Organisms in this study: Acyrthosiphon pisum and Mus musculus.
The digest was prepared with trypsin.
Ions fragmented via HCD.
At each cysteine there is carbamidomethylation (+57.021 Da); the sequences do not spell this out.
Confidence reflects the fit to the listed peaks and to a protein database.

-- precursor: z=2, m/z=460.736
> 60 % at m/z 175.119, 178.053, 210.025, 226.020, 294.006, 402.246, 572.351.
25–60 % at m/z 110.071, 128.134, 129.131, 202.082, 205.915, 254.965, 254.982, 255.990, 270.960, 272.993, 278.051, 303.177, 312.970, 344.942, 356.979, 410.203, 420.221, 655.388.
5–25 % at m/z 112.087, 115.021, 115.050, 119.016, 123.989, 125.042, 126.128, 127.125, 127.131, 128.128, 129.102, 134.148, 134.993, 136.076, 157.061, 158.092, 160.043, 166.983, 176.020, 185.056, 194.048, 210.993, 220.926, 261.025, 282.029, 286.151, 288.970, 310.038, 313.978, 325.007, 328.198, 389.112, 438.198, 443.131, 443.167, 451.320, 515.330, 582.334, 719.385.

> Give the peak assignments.
175.119 → y1 +R
303.177 → y2 +Q
402.246 → y3 +V
515.330 → y4 +L
572.351 → y5 +G
719.385 → y6 +M(ox)
202.082 → b2 +SN
158.092 → y1-NH3
286.151 → y2-NH3
655.388 → y6-CH4SO
185.056 → b2-NH3
389.112 → b4-NH3
112.087 → Imm-R-NH3

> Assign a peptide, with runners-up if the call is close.
SNM(ox)GLVQR
Est. probability: 99%
Could also be: -

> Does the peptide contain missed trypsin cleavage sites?
Missed cleavages: none.